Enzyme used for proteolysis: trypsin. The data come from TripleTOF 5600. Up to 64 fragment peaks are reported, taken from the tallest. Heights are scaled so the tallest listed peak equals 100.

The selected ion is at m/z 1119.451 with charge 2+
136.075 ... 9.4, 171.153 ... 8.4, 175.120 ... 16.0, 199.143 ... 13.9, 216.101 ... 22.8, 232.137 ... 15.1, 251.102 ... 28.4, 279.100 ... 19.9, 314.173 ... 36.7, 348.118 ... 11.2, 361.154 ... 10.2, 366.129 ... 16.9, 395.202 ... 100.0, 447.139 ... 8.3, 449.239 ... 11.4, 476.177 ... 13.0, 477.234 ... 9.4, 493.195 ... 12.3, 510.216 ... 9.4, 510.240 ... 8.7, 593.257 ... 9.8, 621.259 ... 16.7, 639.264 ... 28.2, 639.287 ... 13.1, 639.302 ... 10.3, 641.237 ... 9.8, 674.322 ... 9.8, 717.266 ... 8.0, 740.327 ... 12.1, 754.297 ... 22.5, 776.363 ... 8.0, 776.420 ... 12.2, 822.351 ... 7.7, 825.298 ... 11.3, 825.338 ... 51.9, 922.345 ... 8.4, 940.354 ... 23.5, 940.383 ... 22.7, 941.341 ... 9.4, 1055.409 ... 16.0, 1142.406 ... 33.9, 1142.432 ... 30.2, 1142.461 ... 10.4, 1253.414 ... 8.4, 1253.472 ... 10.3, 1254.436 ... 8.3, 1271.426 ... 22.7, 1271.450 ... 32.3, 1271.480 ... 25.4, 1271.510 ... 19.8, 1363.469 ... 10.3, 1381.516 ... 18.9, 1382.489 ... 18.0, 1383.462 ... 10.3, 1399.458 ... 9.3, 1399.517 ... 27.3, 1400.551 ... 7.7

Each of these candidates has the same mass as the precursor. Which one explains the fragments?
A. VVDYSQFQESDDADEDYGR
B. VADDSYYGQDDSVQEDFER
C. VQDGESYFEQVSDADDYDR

Option A: VVDYSQFQESDDADEDYGR. Matching b and y ions: 15 for A, 1 for B and 3 for C.

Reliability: 0.99
Peak annotations: 136.08 (imm Y), 175.12 (y1+), 199.14 (b2+), 232.14 (y2+), 251.10 (YS internal), 279.10 (DY internal), 314.17 (b3+), 348.12 (DYS-H2O internal), 366.13 (DYS internal), 395.20 (y3+), 447.14 (ESDD internal), 449.24 (a4+), 477.23 (b4+), 493.20 (y4-NH3+), 510.24 (y4+), 621.26 (y5-H2O+), 639.26 (y5+), 674.32 (b6-H2O+), 754.30 (y6+), 822.35 (b7-NH3+), 825.34 (y7+), 922.35 (y8-H2O+), 940.35 (y8+), 1055.41 (y9+), 1142.43 (y10+), 1253.47 (y11-H2O+), 1254.44 (y11-NH3+), 1271.48 (y11+), 1381.52 (y12-H2O+), 1382.49 (y12-NH3+), 1399.52 (y12+)